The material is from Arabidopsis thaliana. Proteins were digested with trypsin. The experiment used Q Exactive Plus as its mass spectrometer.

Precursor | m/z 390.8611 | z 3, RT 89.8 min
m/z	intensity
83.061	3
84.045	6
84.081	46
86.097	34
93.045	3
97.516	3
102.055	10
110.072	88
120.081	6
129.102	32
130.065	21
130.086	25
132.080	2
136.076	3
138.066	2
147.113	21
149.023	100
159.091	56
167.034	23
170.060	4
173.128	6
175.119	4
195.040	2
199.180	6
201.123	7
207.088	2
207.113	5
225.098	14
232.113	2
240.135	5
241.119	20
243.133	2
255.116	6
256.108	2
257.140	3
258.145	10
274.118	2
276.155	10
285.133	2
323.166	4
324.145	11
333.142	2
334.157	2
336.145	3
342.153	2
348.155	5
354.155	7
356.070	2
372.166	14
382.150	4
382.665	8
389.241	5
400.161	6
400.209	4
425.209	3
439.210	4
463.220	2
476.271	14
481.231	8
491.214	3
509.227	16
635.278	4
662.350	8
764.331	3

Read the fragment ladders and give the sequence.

With a charge of 3+, the precursor at m/z 390.8611 amounts to 1169.561 Da as a neutral molecule.

y series | from C-terminus | start H2O + H+ (19.018):
y1 147.113: +128.095 = K
y2 276.155: +129.042 = E
y3 389.241: +113.086 = L/I
y4 476.271: +87.030 = S
y5 662.350: +186.079 = W
Intact peptide (MH+) less the final y ion: 508.22 = an unassigned stretch

Reading from the N-terminal end, the b series starts at a proton (1.007):
b2 225.098: +224.091 = a gap that fits H + S (order open)
b3 372.166: +147.068 = F
b4 509.227: +137.061 = H

That gives [224.091]FHWSLEK; these steps do not settle the rest. Any L could be I.

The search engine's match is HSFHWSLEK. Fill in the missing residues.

The gap of 224.091 is HS, calculated 224.091.
Peptide mass: 1169.562 Da (calculated).

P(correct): 0.99
Ions assigned: imm. E-18 (84.05), imm. K-17 (84.08), imm. L/I (86.10), imm. E (102.06), imm. H (110.07), imm. F (120.08), y(1)-18 (129.10), y(1)-17 (130.09), y(1) (147.11), imm. W (159.09), SL-28 internal (173.13), SL internal (201.12), b(2)-18 (207.09), b(2) (225.10), LE internal (243.13), b(4)^2 (255.12), WS-18 internal (256.11), FH-28 internal (257.14), y(2)-18 (258.15), WS internal (274.12), y(2) (276.16), FH internal (285.13), y(5)-17^2 (323.17), HW internal (324.15), b(5)^2 (348.16), b(3)-18 (354.16), b(3) (372.17), b(6)-18^2 (382.67), y(3) (389.24), y(6)^2 (400.21), b(7)-18^2 (439.21), y(4) (476.27), a(4) (481.23), b(4)-18 (491.21), b(4) (509.23), y(5) (662.35), b(6)-18 (764.33)